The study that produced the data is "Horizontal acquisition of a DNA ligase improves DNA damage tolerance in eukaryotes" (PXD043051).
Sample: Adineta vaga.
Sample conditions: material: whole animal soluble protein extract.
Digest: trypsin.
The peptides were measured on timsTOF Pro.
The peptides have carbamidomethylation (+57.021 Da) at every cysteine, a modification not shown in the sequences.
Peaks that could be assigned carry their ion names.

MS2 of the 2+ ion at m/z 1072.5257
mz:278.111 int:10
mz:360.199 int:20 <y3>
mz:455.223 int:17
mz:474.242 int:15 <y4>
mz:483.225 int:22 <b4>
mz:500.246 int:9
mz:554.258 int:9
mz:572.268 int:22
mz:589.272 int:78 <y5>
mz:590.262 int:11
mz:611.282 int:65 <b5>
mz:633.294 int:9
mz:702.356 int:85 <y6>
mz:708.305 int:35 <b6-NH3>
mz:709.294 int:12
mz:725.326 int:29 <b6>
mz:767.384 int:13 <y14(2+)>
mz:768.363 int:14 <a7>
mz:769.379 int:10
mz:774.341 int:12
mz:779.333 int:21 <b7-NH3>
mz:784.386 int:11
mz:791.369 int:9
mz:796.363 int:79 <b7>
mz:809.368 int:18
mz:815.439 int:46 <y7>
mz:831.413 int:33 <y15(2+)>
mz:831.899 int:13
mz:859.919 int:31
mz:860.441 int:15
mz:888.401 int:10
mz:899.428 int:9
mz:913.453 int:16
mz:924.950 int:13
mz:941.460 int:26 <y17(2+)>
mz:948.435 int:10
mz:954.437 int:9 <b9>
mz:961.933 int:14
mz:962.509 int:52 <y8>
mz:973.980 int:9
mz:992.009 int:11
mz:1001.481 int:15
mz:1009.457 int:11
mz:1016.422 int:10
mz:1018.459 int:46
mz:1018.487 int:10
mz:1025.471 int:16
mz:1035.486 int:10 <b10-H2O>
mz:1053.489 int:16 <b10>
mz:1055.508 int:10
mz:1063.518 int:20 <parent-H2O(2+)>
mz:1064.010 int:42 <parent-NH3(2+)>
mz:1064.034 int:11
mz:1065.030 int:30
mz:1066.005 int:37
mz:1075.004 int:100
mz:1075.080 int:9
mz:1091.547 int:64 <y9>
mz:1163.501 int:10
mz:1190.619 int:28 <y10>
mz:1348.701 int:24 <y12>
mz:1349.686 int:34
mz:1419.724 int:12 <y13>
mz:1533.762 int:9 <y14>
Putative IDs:
- YVGYQNAGTVEFLLDNQGR [99%]
Mods: none
Elemental formula: C95H142N26O31
Cleavages seen: 13 of 18
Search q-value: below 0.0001
Precursor neutral mass: 2143.037 Da